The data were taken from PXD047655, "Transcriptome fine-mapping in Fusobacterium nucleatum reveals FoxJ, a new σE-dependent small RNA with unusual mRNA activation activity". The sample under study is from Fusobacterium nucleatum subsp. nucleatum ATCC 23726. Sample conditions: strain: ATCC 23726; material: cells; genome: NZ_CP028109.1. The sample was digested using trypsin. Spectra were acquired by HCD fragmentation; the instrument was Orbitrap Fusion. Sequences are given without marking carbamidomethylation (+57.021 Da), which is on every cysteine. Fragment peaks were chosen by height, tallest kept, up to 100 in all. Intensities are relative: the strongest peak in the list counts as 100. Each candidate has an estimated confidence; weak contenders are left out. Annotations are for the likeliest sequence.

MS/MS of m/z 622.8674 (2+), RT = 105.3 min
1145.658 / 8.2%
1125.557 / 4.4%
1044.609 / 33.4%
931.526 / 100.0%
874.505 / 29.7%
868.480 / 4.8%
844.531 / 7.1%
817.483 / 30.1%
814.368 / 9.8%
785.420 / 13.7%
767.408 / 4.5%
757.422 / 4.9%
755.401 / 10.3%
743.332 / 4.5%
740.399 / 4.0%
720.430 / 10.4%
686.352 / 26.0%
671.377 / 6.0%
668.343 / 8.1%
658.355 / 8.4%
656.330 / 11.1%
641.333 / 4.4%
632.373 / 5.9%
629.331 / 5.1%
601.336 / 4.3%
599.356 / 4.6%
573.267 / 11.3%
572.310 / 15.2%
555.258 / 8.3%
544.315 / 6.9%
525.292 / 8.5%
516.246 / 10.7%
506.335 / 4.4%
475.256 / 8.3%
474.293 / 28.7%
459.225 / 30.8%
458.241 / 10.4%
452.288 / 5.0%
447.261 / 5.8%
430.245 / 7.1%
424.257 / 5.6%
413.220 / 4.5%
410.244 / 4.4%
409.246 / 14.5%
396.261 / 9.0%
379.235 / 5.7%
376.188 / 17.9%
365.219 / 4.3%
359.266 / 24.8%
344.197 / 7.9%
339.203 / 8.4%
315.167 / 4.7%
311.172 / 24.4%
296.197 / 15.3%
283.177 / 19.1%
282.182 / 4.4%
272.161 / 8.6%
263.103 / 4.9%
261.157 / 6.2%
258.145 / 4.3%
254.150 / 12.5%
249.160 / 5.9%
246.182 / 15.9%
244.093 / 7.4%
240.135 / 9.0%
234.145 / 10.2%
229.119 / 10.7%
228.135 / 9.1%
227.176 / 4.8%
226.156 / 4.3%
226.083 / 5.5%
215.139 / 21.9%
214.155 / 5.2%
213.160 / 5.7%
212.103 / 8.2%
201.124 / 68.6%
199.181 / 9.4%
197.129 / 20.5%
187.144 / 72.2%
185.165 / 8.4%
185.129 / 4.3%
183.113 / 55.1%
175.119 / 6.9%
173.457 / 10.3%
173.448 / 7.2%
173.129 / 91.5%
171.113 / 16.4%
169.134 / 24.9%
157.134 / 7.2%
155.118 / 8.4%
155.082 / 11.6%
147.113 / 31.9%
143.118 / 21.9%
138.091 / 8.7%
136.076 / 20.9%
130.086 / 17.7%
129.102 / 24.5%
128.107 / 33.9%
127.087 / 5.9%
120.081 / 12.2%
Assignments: y1 +K 147.113, y2 +V 246.182, y3 +L 359.266, y4 +D 474.293, y6 +VF 720.430, y7 +P 817.483, y7^2 409.246, y8 +G 874.505, y9 +G 931.526, y10 +L 1044.609, y11 +T 1145.658, b2 +VT 201.124, y1-18 129.102, y1-17 130.086, b2-18 183.113, b3-18 296.197, b5-18 410.244, a2 173.129, GP-28 internal 127.087, LG-28 internal 143.118, GP internal 155.082, PV-28 internal 169.134, LG internal 171.113, LV-28 internal 185.165, TL-28 internal 187.144, PV internal 197.129, GGP internal 212.103, LV internal 213.160, TL internal 215.139, LGG internal 228.135, DL internal 229.119, GPV internal 254.150, FD internal 263.103, TLG internal 272.161, GGPV internal 311.172, PVF internal 344.197, FDL internal 376.188, PVFD internal 459.225, VFDL internal 475.256, PVFDL internal 572.310, PVFDLV internal 671.377, imm(F) 120.081
Leading candidate: VTLGGPVFDLVK (very strong)
PTMs: none; Calculated mass: 1243.7176 Da; Share of listed intensity explained: 68%; Bonds covered: 10 of 11; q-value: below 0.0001; Measured neutral mass: 1243.720 Da; Stretches of unproven order: V7-F8